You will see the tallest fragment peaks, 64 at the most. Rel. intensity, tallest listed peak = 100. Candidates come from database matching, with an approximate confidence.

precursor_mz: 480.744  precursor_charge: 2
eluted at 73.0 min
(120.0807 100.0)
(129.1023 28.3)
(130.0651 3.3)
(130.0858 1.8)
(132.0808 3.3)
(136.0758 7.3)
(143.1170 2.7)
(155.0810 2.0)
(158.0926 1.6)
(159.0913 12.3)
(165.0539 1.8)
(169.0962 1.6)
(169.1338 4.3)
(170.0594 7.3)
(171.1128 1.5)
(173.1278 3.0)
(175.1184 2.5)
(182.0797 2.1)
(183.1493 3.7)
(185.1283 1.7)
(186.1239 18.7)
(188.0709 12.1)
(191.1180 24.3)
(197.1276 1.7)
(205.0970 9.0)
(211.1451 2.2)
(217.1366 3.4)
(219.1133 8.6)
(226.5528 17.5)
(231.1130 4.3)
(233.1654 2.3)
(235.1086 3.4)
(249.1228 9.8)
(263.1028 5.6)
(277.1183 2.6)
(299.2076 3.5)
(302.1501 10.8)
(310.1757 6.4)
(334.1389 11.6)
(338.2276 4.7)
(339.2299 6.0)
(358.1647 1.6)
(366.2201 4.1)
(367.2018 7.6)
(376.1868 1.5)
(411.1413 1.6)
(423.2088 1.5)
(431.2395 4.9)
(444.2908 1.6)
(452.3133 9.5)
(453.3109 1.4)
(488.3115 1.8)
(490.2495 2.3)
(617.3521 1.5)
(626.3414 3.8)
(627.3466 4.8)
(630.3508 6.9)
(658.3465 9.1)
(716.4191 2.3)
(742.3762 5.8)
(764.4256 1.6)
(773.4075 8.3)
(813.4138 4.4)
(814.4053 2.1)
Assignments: 182.0797 -> y1; 310.1757 -> y2; 367.2018 -> y3; 627.3466 -> y5; 742.3762 -> y6; 813.4138 -> y7; 219.1133 -> b2; 334.1389 -> b3; 191.1180 -> a2; 143.1170 -> internal LG-CO; 171.1128 -> internal LG; 186.1239 -> internal GK; 235.1086 -> internal DF-CO; 263.1028 -> internal DF; 299.2076 -> internal LGK; 376.1868 -> internal DFL; 120.0807 -> immonium F; 136.0758 -> immonium Y
Candidate: FADFLGKY, favoured, 80% / something unlisted, outside chance, 20%
Measured neutral mass: 959.473 Da

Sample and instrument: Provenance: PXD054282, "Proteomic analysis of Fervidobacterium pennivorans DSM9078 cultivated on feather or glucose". The analysed material came from Fervidobacterium pennivorans DSM 9078. Sample details: strain: DSM 9078; genome: CP003260. The enzyme used for digestion was trypsin. The data come from Orbitrap Exploris 480.